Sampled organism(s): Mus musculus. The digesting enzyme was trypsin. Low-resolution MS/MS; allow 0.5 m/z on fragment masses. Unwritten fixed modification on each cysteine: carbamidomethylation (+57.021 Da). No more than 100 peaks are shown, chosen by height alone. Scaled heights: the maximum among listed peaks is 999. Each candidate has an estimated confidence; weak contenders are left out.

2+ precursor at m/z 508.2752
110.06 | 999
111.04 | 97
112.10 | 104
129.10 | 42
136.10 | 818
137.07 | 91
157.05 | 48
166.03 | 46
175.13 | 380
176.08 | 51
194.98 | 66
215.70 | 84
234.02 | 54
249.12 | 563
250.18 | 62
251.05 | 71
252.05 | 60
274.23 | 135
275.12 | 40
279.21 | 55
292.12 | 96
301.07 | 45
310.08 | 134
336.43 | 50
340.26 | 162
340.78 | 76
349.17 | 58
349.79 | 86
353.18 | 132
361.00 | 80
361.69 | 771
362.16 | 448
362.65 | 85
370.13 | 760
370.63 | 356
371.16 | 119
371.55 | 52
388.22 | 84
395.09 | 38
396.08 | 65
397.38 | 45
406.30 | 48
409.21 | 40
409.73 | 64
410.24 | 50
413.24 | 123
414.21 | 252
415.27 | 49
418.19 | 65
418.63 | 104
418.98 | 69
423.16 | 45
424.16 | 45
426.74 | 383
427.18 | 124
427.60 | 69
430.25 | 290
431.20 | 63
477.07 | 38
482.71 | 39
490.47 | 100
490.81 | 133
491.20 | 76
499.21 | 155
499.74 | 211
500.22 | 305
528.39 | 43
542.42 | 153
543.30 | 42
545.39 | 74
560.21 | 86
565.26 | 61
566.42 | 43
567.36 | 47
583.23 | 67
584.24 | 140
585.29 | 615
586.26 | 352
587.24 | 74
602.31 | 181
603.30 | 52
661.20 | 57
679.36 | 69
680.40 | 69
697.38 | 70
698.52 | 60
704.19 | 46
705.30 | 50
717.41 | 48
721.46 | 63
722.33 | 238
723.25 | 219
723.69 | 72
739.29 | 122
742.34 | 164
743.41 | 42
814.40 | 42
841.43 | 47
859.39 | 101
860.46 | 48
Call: YLHGDRVR
Estimated confidence: 0.99
Precursor mass error: -0.1 ppm; Intensity explained: 43%; Cleavages seen: 7 of 7; Protein: Complement factor H (Cfh, P06909); Observed mass: 1014.536 Da
What each peak is: 110.06 [Imm-H]; 157.05 [y1-H2O]; 175.13 [y1]; 249.12 [a2]; 274.23 [y2]; 370.13 [y6^2]; 413.24 [y3-NH3]; 414.21 [b3]; 415.27 [b3 iso1]; 426.74 [y7^2]; 430.25 [y3]; 431.20 [y3 iso1]; 499.21 [p-H2O^2]; 500.22 [p-NH3^2]; 545.39 [y4]; 585.29 [y5-NH3]; 602.31 [y5]; 603.30 [y5 iso1]; 721.46 [y6-H2O]; 722.33 [y6-NH3]; 739.29 [y6]; 742.34 [b6]; 743.41 [b6 iso1]; 841.43 [b7]